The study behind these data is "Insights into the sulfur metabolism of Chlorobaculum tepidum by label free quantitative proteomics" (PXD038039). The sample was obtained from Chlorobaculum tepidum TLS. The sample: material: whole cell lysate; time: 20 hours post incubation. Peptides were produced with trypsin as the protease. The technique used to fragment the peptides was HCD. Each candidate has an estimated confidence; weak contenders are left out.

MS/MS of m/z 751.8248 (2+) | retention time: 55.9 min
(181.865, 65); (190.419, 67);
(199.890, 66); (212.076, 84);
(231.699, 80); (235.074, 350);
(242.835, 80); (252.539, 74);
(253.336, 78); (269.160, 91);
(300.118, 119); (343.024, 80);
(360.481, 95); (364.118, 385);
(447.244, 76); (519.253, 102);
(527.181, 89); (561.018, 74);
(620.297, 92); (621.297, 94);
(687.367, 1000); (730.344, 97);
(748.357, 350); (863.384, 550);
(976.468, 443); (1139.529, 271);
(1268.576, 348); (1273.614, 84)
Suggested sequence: SM[+15.9949]EYIDQTTNER
Probability correct: 0.99
Alternative assignments: none
Elemental formula: C60H95N17O26S; Monoisotopic mass: 1501.6355 Da; Explained intensity: 59%; Backbone bonds with an ion: 7 of 11; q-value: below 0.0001; Protein: Glycine--tRNA ligase (glyQS, Q8KAB1); Protein positions: 320-331; Taxon: Chlorobaculum tepidum; Residues the ladder does not order: S1-M2, T9-R12
Fragment assignments:
* 235.074 = b2
* 300.118 = b3-CH4SO
* 364.118 = b3
* 519.253 = y4
* 527.181 = b4
* 620.297 = y5
* 730.344 = y6-H2O
* 748.357 = y6
* 863.384 = y7
* 976.468 = y8
* 1139.529 = y9
* 1268.576 = y10